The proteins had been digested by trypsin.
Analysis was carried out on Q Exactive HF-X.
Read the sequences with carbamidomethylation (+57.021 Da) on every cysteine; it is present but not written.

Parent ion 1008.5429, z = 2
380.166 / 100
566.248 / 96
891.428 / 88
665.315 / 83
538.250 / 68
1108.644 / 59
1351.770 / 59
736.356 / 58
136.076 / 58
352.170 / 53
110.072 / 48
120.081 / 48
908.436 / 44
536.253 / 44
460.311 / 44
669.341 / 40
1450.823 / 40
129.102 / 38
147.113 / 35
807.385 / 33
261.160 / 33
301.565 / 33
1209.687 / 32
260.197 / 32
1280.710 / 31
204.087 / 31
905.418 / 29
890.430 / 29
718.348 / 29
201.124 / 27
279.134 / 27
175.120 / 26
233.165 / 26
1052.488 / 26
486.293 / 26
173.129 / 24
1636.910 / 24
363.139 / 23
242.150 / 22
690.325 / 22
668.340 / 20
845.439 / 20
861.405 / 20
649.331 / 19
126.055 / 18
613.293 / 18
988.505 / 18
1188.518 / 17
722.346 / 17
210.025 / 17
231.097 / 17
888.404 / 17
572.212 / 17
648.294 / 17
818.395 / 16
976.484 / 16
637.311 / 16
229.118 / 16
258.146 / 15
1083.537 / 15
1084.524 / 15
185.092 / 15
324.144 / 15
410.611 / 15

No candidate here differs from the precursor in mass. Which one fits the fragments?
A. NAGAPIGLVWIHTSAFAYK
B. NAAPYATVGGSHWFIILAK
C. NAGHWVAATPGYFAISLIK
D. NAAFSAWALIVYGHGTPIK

Option C: NAGHWVAATPGYFAISLIK. Totals of matched b and y ions: 1 for A, 1 for B, 17 for C and 2 for D.

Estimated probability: 0.99
Peaks accounted for: 110.07 Imm-H, 120.08 Imm-F, 129.10 y1-18, 136.08 Imm-Y, 147.11 y1, 173.13 internal-IS-28, 201.12 internal-IS, 242.15 internal-VAA, 260.20 y2, 324.14 internal-HW, 352.17 a4, 363.14 b4-17, 380.17 b4, 460.31 y4, 536.25 internal-PGYFA, 538.25 a5, 566.25 b5, 613.29 b12^2, 648.29 b6-17, 649.33 internal-PGYFAI, 665.32 b6, 718.35 b7-18, 722.35 b14^2, 736.36 b7, 807.39 b8, 890.43 b9-18, 891.43 b9-17, 908.44 b9, 1108.64 y10, 1209.69 y11, 1280.71 y12, 1351.77 y13, 1450.82 y14, 1636.91 y15
Probably mixed in: LFVGGVKDGDTEDDYMNLFSQEGEVEK (3+, m/z 1007.79): 261.16 b2, 690.33 y6, 905.42 y8, 988.51 b10, 1052.49 y9